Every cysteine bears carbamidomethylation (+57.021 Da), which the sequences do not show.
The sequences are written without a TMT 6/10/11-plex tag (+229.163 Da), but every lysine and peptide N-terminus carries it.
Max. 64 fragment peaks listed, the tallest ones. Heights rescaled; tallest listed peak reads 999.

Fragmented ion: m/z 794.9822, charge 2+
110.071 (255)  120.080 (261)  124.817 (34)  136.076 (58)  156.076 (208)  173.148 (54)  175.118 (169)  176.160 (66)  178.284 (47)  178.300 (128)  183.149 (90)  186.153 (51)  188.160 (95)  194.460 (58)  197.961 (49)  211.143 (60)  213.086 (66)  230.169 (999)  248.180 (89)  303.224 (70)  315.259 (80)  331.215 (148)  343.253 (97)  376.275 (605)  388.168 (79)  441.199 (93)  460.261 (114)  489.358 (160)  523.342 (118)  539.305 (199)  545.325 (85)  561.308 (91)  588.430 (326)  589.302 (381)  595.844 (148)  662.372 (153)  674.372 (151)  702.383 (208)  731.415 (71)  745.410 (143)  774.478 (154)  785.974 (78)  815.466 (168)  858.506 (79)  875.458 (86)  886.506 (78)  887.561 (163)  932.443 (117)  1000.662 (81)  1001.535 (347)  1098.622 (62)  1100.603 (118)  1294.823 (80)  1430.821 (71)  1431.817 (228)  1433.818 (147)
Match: TEEILADVLK, probability 99%
Modifications: only the fixed ones
Elemental formula: C66[13C]8H127N13[15N]2O22
Matched intensity: 52%
Cleavages seen: 9 of 9
Termini: one end was not made by the enzyme
Order not fixed by the main ion series: none
Assignments: 230.169 is tag ion | 303.224 is a1 | 331.215 is b1 | 376.275 is y1 | 460.261 is b2 | 489.358 is y2 | 561.308 is a3 | 588.430 is y3 | 589.302 is b3 | 702.383 is b4 | 774.478 is y5 | 785.974 is p-H2O++ | 815.466 is b5 | 858.506 is a6 | 886.506 is b6 | 887.561 is y6 | 1000.662 is y7 | 1001.535 is b7 | 1100.603 is b8

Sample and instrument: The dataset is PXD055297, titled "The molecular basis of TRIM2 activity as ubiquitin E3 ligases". Species listed for the study: Homo sapiens and Mus musculus. Recorded for this sample: method: TMT isobaric labelling, high pH reversed-phase fractionation, nanoLC-MS/MS DDA; fraction: fraction 11. Digestion was done with trypsin. Method used for fragmentation: HCD.